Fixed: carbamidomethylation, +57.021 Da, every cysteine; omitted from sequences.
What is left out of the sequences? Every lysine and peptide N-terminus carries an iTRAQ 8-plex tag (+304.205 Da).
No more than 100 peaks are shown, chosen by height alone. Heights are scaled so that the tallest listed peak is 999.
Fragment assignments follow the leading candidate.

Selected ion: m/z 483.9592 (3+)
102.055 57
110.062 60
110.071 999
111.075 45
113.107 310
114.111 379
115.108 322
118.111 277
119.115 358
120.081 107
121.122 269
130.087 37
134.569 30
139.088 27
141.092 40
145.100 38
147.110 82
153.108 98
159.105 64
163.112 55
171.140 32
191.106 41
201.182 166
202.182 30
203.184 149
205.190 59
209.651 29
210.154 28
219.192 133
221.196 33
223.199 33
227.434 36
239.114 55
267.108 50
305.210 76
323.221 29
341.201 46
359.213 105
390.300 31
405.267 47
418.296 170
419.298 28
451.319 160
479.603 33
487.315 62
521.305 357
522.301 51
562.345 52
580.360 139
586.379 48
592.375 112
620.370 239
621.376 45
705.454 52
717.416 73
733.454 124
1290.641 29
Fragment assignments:
102.055 imm. E
110.071 imm. H
111.075 imm. H isotope
113.107 reporter ion
114.111 reporter ion
115.108 reporter ion
118.111 reporter ion
119.115 reporter ion
121.122 reporter ion
239.114 internal HE-CO
267.108 internal HE
305.210 cleaved tag
359.213 y3 2+
390.300 a1
418.296 b1
419.298 b1 isotope
451.319 y1
562.345 y2-H2O
580.360 y2
592.375 a3
620.370 b3
621.376 b3 isotope
717.416 y3
733.454 b4
Call: LMALHEK (toss-up); LMALEHK (long shot)
Two adjacent residues could be the other way round.
Precursor neutral mass: 1448.856 Da

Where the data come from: The sample is from Capra hircus. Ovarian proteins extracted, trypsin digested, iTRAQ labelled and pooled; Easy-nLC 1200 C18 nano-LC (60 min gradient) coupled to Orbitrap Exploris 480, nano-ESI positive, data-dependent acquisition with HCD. Conditions of this sample: strain: Anhui white goat; material: ovary; itraq mix: prepubertal and pubertal ovaries. Proteolysis: trypsin.